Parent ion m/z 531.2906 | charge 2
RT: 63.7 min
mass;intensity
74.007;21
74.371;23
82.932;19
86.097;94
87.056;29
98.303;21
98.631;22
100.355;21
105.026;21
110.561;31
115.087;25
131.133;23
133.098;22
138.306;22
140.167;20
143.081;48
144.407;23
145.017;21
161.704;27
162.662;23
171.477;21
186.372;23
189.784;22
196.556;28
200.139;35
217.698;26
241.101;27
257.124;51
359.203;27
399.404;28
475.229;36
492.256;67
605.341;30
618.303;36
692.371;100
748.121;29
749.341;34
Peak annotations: {"y6": 692.371, "imm. L/I": 86.097, "y4": 492.256, "b3": 257.124, "b2": 143.081, "y4-NH3": 475.229, "y5": 605.341, "imm. N": 87.056, "a2": 115.087}
Call: AANLSLPGYR, probability 0.99
Calculated mass: 1060.5665 Da; Precursor mass error: +0.1 ppm; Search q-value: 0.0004

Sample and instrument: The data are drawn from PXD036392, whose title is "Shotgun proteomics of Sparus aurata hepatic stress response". The sample comes from Sparus aurata. Sample conditions: material: liver; trial: net handling; time: 45 days. Proteolysis was carried out with trypsin. Mass spectrometer: Q Exactive.